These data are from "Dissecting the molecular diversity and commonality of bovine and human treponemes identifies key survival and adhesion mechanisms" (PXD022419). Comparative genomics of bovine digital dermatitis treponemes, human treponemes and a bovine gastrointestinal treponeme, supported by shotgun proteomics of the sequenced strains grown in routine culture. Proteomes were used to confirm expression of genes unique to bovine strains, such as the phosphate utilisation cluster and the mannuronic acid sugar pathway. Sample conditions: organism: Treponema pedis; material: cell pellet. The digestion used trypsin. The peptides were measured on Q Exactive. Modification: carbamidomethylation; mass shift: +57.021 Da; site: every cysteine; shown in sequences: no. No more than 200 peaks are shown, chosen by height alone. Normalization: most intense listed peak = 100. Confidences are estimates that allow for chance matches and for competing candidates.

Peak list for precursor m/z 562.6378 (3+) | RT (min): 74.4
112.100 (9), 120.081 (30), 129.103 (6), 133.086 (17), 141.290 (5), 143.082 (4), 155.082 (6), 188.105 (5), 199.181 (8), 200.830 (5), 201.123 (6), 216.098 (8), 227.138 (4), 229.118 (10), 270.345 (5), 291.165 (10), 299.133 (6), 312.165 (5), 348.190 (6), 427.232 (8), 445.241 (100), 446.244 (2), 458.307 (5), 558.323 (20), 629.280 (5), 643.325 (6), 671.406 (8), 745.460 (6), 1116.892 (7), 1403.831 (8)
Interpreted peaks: y3 +SGK at 291.165, y4 +G at 348.190, y5 +P at 445.241, y6 +L at 558.323, y7 +L at 671.406, b2 +NT at 216.098, y1-H2O at 129.103, y5-H2O at 427.232, a2 at 188.105, internal PG at 155.082, internal SL at 201.123, internal LD at 229.118, internal PGSG at 299.133, y5 iso1 at 446.244
Best hit: NTEESLLDLLLPGSGK (fairly high)
Modifications: none
Calculated mass: 1684.8883 Da
Mass error: +1.9 ppm
Matched intensity: 61%
From protein: ATP-dependent protease ATPase subunit HslU (hslU, S5ZW75)
Position in protein: 130-145
Measured neutral mass: 1684.892 Da
Order not shown by the fragments: N1-T2, E3-L9, S14-K16